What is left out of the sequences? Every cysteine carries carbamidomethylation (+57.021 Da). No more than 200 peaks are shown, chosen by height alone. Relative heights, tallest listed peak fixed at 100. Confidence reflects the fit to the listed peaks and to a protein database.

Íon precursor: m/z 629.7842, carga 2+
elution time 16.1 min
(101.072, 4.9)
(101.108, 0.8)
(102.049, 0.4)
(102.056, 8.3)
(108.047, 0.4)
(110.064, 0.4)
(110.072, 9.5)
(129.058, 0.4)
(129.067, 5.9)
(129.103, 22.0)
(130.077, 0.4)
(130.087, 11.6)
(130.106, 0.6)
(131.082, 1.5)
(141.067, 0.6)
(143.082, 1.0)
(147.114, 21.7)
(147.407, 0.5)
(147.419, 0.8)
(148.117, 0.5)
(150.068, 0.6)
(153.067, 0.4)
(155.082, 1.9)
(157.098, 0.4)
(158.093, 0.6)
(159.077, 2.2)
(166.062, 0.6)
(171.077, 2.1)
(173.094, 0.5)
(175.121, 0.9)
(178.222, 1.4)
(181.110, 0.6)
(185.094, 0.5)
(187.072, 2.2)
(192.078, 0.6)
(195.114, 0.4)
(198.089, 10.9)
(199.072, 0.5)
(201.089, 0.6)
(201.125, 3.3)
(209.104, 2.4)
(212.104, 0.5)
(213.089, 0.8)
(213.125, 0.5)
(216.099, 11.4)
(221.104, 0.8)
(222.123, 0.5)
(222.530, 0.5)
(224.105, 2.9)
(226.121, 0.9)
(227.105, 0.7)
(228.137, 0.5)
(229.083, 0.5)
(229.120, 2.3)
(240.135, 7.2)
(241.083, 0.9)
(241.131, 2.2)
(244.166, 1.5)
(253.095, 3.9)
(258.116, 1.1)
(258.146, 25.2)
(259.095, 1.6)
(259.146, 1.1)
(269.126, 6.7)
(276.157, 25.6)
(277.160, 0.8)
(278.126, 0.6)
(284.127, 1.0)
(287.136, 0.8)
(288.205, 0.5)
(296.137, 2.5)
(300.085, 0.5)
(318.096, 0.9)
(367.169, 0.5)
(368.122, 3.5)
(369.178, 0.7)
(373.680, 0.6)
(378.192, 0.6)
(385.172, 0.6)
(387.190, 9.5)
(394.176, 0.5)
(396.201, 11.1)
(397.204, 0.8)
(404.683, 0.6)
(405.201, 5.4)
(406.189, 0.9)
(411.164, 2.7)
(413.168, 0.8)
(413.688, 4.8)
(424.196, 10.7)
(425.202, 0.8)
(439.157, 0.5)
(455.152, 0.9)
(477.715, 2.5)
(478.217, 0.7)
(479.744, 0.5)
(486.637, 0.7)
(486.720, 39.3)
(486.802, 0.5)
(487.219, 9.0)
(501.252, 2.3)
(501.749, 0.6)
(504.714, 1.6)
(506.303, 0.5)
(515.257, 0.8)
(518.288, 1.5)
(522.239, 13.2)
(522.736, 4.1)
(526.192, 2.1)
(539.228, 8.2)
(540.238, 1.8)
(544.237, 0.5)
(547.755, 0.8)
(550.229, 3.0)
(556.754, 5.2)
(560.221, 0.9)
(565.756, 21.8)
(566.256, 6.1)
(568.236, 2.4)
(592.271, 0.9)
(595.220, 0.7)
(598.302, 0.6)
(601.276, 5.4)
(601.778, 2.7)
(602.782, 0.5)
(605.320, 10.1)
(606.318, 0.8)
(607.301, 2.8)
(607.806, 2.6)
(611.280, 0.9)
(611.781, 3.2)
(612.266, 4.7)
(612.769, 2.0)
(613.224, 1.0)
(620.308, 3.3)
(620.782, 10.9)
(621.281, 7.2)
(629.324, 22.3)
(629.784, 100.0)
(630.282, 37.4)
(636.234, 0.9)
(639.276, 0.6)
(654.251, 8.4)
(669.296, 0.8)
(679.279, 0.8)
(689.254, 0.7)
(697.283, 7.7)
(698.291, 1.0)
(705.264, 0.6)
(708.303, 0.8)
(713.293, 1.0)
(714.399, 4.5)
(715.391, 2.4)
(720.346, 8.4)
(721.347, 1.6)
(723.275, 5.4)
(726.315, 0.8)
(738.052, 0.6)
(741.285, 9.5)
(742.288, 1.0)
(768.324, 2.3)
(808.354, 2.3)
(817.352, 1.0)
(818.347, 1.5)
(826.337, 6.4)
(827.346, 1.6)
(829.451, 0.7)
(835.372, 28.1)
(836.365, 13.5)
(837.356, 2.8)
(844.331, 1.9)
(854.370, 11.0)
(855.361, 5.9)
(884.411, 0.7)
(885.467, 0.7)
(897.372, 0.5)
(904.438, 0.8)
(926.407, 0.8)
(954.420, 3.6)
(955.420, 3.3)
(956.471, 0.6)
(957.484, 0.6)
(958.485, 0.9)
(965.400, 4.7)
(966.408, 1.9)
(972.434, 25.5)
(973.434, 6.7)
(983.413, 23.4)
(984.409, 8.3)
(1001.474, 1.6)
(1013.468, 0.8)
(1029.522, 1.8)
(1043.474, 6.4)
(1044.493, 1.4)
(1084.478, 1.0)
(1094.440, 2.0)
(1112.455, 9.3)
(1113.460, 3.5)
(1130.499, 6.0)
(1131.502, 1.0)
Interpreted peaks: 147.114 -> y1+, 276.157 -> y2+, 405.201 -> y3+, 518.288 -> y4+, 605.320 -> y5+, 720.346 -> y6+, 835.372 -> y7+, 972.434 -> y8+, 486.720 -> y8++, 1043.474 -> y9+, 522.239 -> y9++, 1130.499 -> y10+, 565.756 -> y10++, 601.276 -> y11++, 129.067 -> b2+, 216.099 -> b3+, 287.136 -> b4+, 424.196 -> b5+, 539.228 -> b6+, 654.251 -> b7+, 741.285 -> b8+, 854.370 -> b9+, 983.413 -> b10+, 1112.455 -> b11+, 129.103 -> y1-H2O+, 130.087 -> y1-NH3+, 258.146 -> y2-H2O+, 387.190 -> y3-H2O+, 818.347 -> y7-NH3+, 954.420 -> y8-H2O+, 477.715 -> y8-H2O++, 556.754 -> y10-H2O++, 592.271 -> y11-H2O++, 198.089 -> b3-H2O+, 269.126 -> b4-H2O+, 406.189 -> b5-H2O+, 723.275 -> b8-H2O+, 836.365 -> b9-H2O+, 965.400 -> b10-H2O+, 1094.440 -> b11-H2O+, 101.072 -> a2+, 259.146 -> a4+, 396.201 -> a5+, 713.293 -> a8+, 955.420 -> a10+, 620.782 -> precursor-H2O++, 629.784 -> precursor++, 131.082 -> AS-CO internal, 141.067 -> AS-H2O internal, 159.077 -> AS internal, 181.110 -> AH-CO internal, 201.125 -> SL internal, 209.104 -> AH internal, 241.083 -> EE-H2O internal, 253.095 -> HD internal, 259.095 -> EE internal, 278.126 -> SAH-H2O internal, 296.137 -> SAH internal, 300.085 -> DDS-H2O internal, 318.096 -> DDS internal, 367.169 -> ASAH internal, 368.122 -> HDD internal, 411.164 -> SAHD internal, 439.157 -> AHDD internal, 455.152 -> HDDS internal, 101.108 -> Imm-K, 102.056 -> Imm-E, 110.072 -> Imm-H, 130.106 -> y1-H2O+ isotope, 148.117 -> y1+ isotope, 277.160 -> y2+ isotope, 397.204 -> a5+ isotope, 425.202 -> b5+ isotope, 478.217 -> y8-H2O++ isotope, 487.219 -> y8++ isotope, 522.736 -> y9++ isotope, 540.238 -> b6+ isotope, 566.256 -> y10++ isotope, 601.778 -> y11++ isotope, 606.318 -> y5+ isotope, 621.281 -> precursor-H2O++ isotope, 630.282 -> precursor++ isotope, 721.347 -> y6+ isotope, 742.288 -> b8+ isotope, 837.356 -> b9-H2O+ isotope, 855.361 -> b9+ isotope, 966.408 -> b10-H2O+ isotope, 973.434 -> y8+ isotope, 984.409 -> b10+ isotope, 1044.493 -> y9+ isotope, 1113.460 -> b11+ isotope, 1131.502 -> y10+ isotope
Candidate peptides:
* GASAHDDSLEEK	almost certain, 99%
Calculated monoisotopic mass: 1257.5473 Da
Precursor mass error: +5.2 ppm
Bond coverage: 11 of 11
Precursor neutral mass: 1257.554 Da

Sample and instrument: Sample details: run type: standard; material: synthetic tryptic peptide pool. These are HCD spectra acquired on Orbitrap Fusion ETD. Origin: chemical peptide synthesis.